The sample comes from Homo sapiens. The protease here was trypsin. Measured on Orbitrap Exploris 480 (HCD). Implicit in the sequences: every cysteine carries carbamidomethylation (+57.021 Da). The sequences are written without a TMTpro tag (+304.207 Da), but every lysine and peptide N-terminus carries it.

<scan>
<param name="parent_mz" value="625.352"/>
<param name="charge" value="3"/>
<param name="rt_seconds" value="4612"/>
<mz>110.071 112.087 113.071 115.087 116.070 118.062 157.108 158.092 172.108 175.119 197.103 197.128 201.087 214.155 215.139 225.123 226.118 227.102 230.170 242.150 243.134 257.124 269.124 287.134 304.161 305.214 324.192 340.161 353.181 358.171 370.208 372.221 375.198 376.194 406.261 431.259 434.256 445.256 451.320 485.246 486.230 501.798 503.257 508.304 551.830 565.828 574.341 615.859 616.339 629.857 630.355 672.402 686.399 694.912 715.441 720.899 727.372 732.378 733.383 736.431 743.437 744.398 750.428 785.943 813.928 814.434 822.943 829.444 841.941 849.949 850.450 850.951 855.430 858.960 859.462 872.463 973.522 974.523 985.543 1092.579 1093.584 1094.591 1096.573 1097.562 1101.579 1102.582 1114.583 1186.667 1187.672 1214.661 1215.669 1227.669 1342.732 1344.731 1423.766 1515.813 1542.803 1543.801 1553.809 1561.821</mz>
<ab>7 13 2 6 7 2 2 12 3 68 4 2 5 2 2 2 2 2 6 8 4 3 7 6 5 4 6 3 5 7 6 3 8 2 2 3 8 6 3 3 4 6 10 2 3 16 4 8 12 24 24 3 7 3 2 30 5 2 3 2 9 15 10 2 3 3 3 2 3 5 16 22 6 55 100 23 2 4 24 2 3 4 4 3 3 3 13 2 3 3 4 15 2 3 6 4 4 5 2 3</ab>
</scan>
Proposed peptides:
  EGRLELQQLQAER, 99%
Modified residues: only the fixed ones
Monoisotopic mass: 1873.0342 Da
Matched intensity: 55%
Backbone bonds with an ion: 11 of 12
Protein: Nestin (NES, P48681)
Position in protein: 220-232
Neutral mass: 1873.034 Da
Assignments: {"175.119": "y1", "304.161": "y2", "375.198": "y3", "503.257": "y4", "616.339": "y5", "744.398": "y6", "872.463": "y7", "985.543": "y8", "1114.583": "y9", "1227.669": "y10", "720.899": "y12^2", "434.256": "b1", "324.192": "b3^2", "445.256": "b5^2", "501.798": "b6^2", "565.828": "b7^2", "629.857": "b8^2", "686.399": "b9^2", "750.428": "b10^2", "785.943": "b11^2", "157.108": "y1-H2O", "158.092": "y1-NH3", "287.134": "y2-NH3", "358.171": "y3-NH3", "485.246": "y4-H2O", "486.230": "y4-NH3", "727.372": "y6-NH3", "855.430": "y7-NH3", "1096.573": "y9-H2O", "1097.562": "y9-NH3", "1423.766": "y12-NH3", "630.355": "b3-NH3", "743.437": "b4-NH3", "372.221": "b4-NH3^2", "406.261": "a1", "201.087": "internal-AE", "214.155": "internal-LQ-CO", "215.139": "internal-LE-CO", "225.123": "internal-LE-H2O", "242.150": "internal-LQ", "243.134": "internal-LE", "257.124": "internal-QQ", "370.208": "internal-LQQ", "112.087": "imm. R-NH3", "305.214": "tag ion"}